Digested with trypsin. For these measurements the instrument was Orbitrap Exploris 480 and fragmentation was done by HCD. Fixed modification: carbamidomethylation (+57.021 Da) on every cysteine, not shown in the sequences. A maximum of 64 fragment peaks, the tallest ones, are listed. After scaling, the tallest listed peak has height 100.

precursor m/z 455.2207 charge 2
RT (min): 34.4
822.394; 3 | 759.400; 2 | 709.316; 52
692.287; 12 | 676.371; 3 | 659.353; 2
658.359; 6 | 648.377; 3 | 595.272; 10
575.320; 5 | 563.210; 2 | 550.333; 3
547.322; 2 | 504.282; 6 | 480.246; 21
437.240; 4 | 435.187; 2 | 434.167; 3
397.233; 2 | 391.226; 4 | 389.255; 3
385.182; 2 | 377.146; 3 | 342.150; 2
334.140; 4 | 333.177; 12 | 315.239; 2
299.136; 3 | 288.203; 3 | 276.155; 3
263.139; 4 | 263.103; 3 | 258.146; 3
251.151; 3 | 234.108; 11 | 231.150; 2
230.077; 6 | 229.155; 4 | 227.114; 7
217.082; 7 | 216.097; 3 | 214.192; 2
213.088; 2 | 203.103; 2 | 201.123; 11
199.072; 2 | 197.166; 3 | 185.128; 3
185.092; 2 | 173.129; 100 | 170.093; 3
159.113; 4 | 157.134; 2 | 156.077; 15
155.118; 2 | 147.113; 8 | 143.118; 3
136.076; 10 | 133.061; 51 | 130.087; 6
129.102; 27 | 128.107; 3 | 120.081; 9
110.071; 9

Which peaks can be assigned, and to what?
m/z 120.081: imm. F
m/z 129.102: y1-H2O
m/z 130.087: y1-NH3
m/z 147.113: y1
m/z 173.129: a2
m/z 201.123: b2
m/z 230.077: int. ND
m/z 258.146: y2-H2O
m/z 263.103: int. DF
m/z 276.155: y2
m/z 333.177: y3
m/z 334.140: int. FGE
m/z 377.146: int. NDF
m/z 434.167: int. NDFG
m/z 480.246: y4
m/z 595.272: y5
m/z 692.287: y6-NH3
m/z 709.316: y6
m/z 822.394: y7

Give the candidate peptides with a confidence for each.
SLNDFGEK (99%)